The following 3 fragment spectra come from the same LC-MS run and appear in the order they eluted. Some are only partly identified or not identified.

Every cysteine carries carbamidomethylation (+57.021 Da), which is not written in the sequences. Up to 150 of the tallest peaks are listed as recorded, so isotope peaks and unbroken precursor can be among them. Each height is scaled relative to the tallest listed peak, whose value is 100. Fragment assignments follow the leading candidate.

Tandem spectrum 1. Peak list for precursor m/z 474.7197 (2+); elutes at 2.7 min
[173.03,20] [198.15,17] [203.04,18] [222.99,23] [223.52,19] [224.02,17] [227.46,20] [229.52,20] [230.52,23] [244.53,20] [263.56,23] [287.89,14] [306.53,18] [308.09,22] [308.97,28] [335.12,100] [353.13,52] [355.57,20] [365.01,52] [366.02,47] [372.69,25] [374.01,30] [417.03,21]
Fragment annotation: none made
Leading candidate: no confident match

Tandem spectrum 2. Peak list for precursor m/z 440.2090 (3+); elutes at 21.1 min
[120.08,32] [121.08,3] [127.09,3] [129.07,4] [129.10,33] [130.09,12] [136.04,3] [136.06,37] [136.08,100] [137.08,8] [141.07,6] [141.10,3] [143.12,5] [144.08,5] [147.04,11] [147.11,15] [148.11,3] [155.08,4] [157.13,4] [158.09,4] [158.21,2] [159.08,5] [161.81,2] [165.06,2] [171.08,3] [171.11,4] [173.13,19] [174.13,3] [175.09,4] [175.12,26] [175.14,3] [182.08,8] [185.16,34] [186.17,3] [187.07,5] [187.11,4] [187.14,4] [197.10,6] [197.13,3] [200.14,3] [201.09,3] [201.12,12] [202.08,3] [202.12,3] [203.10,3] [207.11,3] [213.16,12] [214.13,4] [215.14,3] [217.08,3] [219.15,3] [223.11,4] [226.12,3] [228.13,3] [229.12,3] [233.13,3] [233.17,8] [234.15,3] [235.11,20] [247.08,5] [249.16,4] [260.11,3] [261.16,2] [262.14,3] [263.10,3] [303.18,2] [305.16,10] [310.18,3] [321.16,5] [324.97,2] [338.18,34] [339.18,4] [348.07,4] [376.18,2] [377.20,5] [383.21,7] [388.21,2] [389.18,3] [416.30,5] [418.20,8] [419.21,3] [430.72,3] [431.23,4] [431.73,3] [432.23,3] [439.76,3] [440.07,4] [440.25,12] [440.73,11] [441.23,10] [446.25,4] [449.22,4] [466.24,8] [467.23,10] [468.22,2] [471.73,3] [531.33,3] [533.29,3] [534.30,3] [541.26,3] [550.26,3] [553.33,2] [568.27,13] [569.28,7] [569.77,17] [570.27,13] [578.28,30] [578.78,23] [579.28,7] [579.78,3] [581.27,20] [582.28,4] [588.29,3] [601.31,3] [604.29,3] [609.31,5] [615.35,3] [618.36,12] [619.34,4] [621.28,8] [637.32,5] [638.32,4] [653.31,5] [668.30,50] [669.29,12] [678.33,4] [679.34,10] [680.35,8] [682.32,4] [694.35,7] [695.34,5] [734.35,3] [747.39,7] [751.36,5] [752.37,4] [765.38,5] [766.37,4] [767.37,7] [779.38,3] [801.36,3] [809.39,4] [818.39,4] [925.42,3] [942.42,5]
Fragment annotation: none made
Leading candidate: unassigned

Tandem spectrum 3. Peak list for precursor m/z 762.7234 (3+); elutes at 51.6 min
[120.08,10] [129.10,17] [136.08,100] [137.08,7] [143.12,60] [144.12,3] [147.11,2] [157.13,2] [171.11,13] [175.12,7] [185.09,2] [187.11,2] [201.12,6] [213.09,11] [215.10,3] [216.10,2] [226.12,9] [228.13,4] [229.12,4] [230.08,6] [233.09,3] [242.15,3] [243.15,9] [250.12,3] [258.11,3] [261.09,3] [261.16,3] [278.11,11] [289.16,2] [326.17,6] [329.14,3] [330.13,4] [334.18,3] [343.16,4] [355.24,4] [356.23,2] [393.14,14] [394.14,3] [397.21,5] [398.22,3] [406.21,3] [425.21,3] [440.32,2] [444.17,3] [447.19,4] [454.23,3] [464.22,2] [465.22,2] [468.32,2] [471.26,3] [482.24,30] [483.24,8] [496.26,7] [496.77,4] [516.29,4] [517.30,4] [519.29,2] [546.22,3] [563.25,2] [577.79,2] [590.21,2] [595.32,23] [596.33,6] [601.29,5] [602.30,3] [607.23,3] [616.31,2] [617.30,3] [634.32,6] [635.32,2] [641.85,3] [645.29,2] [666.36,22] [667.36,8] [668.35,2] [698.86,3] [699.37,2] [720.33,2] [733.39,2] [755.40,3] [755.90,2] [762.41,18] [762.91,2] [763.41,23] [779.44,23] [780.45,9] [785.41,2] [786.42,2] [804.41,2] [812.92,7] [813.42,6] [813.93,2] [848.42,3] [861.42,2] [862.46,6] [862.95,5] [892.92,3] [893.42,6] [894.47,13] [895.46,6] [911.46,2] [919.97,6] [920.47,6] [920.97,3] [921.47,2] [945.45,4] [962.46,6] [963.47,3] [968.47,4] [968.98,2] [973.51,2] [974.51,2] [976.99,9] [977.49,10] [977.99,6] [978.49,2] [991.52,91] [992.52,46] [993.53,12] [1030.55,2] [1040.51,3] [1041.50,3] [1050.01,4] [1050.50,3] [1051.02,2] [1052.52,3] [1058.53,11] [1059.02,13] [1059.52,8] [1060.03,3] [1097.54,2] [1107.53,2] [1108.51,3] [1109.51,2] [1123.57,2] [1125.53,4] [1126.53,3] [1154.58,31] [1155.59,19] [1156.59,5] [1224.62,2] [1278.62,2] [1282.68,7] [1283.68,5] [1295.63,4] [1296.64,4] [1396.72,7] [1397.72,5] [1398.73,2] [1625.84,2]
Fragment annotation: none made
Leading candidate: no peptide assigned

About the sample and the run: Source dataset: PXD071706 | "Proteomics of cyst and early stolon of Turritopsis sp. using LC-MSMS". Sample conditions: organism: Turritopsis sp; material: cyst; treatment: mechanical injury. Proteins were cut into peptides with trypsin. The instrument was LTQ Orbitrap, and the fragmentation method was HCD.